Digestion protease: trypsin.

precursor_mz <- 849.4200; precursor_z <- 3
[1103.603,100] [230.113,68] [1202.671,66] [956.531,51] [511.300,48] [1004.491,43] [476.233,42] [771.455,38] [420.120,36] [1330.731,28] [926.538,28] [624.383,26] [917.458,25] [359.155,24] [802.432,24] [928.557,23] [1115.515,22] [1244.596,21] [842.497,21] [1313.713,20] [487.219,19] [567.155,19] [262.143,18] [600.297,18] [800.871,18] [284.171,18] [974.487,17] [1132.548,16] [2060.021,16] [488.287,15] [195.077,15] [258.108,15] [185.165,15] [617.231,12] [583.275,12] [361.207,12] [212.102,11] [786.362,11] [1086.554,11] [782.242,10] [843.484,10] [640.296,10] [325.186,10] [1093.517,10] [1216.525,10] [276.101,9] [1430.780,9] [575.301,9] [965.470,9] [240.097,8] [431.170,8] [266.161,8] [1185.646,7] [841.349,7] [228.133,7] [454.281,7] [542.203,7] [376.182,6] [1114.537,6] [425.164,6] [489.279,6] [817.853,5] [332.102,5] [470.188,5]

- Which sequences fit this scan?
  - TQEQLGEGC[Carbamidomethyl]NVQVFNAFIGGLHK: 99%

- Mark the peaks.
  [(212.102, "b2-H2O"), (228.133, "internal VQ"), (230.113, "b2"), (240.097, "internal QE-H2O"), (258.108, "internal QE"), (266.161, "y2-H2O"), (284.171, "y2"), (332.102, "internal GC[Carbamidomethyl]N"), (359.155, "b3"), (431.170, "internal GC[Carbamidomethyl]NV"), (454.281, "y4"), (470.188, "b4-NH3"), (487.219, "b4"), (511.300, "y5"), (583.275, "b5-NH3"), (600.297, "b5"), (624.383, "y6"), (640.296, "b6-NH3"), (771.455, "y7"), (786.362, "b7"), (842.497, "y8"), (956.531, "y9"), (965.470, "y18-NH3(2+)"), (1103.603, "y10"), (1185.646, "y11-NH3"), (1202.671, "y11"), (1216.525, "b11"), (1313.713, "y12-NH3"), (1330.731, "y12"), (2060.021, "y19")]

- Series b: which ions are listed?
  b2, b3, b4, b5, b7 and b11.